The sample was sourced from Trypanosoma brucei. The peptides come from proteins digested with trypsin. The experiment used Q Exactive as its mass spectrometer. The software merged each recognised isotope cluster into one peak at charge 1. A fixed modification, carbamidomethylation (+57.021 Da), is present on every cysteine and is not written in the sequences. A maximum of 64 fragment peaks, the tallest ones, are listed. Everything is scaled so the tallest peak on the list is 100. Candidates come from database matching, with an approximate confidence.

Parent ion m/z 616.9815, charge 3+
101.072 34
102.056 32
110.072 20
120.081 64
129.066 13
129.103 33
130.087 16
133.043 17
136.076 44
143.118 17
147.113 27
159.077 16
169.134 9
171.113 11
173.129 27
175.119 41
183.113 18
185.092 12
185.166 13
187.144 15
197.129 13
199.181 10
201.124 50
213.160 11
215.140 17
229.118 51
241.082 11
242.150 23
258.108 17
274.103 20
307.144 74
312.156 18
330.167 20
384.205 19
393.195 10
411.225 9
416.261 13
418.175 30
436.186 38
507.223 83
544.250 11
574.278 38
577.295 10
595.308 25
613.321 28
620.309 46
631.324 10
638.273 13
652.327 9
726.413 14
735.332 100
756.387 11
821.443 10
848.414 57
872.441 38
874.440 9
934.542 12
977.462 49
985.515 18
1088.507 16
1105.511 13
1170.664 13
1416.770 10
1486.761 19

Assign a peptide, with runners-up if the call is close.
- LDTVTTLQELDLAECK 99%

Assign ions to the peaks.
101.07 [immonium Q] | 102.06 [immonium E] | 129.10 [y(1)-H2O] | 130.09 [y(1)-NH3] | 133.04 [immonium C(cam)] | 147.11 [y(1)] | 187.14 [internal TL-CO] | 197.13 [internal TL-H2O] | 201.12 [a(2)] | 215.14 [internal TL] | 229.12 [b(2)] | 242.15 [internal LQ] | 258.11 [internal QE] | 307.14 [y(2)] | 312.16 [b(3)-H2O] | 330.17 [b(3)] | 411.23 [b(4)-H2O] | 418.18 [y(3)-H2O] | 436.19 [y(3)] | 507.22 [y(4)] | 613.32 [b(6)-H2O] | 620.31 [y(5)] | 631.32 [b(6)] | 735.33 [y(6)] | 848.41 [y(7)] | 977.46 [y(8)] | 1105.51 [y(9)]

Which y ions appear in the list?
y1, y2, y3, y4, y5, y6, y7, y8 and y9.

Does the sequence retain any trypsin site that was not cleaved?
None were missed.

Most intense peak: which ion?
m/z 735.332: y(6), the last 6 residues (DLAECK), charge 1+.

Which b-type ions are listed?
b2, b3 and b6.